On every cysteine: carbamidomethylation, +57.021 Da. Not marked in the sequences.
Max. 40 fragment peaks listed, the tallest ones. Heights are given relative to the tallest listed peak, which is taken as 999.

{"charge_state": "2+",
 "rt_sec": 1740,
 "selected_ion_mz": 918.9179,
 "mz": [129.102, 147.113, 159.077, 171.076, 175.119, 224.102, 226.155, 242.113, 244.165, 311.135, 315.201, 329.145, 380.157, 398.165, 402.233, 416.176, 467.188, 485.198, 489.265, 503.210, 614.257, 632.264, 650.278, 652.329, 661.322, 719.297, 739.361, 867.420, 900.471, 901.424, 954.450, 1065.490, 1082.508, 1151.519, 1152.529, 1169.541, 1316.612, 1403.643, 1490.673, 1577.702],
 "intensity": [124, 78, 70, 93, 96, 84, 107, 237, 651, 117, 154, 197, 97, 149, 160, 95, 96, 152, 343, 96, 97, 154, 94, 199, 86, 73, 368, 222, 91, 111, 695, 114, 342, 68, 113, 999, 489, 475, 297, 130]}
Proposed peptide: GTTSSSFSQSQSYSSAPK
Estimated probability: 99%
Share of listed intensity explained: 80%; Bond coverage: 16 of 17; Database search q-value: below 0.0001; Precursor neutral mass: 1835.821 Da
Annotated peaks: y1 +K 147.11; y2 +P 244.17; y3 +A 315.20; y4 +S 402.23; y5 +S 489.27; y6 +Y 652.33; y7 +S 739.36; y8 +Q 867.42; y9 +S 954.45; y10 +Q 1082.51; y11 +S 1169.54; y12 +F 1316.61; y13 +S 1403.64; y14 +S 1490.67; y15 +S 1577.70; b2 +GT 159.08; y1-H2O 129.10; y2-H2O 226.16; y10-NH3 1065.49; b3-H2O 242.11; b4-H2O 329.15; b5-H2O 416.18; b6-H2O 503.21; b7-H2O 650.28

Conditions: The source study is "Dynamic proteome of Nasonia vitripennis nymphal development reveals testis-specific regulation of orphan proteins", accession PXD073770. The biological material was derived from Nasonia vitripennis. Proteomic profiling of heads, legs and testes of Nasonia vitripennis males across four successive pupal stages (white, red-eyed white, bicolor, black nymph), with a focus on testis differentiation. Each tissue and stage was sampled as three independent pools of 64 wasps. Proteins were cut into peptides with trypsin. Measurements were performed with Q Exactive HF as the instrument.